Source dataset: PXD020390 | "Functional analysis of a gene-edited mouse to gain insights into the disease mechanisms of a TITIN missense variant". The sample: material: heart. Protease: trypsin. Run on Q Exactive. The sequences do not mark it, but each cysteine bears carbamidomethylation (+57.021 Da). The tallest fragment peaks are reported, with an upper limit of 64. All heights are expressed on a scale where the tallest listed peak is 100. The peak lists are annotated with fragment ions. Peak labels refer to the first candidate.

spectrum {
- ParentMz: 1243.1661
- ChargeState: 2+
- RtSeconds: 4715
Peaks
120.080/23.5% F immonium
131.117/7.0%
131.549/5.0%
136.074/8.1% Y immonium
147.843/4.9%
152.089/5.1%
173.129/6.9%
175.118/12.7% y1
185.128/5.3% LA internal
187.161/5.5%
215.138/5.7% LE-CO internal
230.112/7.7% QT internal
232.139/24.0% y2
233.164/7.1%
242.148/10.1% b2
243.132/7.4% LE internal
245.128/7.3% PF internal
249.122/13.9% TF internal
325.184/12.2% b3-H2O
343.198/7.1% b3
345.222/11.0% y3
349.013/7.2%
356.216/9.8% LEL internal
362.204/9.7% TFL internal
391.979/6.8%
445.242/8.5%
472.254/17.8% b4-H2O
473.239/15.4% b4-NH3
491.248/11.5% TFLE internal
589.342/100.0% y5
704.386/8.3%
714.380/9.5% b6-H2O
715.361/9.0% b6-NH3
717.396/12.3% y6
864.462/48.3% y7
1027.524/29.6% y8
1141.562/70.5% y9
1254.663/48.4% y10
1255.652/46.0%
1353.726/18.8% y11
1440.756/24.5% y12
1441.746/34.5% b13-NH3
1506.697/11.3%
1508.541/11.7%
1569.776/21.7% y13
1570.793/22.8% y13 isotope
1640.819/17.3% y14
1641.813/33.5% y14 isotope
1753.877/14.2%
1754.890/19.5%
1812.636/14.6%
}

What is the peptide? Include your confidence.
{"LQTFLELAESVLNYFQPFLGR": "99%"}

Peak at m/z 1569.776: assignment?
Ion y13 is the peak at m/z 1569.776: the last 13 residues (ESVLNYFQPFLGR), charge 1+.

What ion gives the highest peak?
At m/z 589.342 the ion is y5, which denotes the last 5 residues (PFLGR), charge 1+.

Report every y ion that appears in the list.
y1, y2, y3, y5, y6, y7, y8, y9, y10, y11, y12, y13 and y14.

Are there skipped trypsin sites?
The peptide contains none.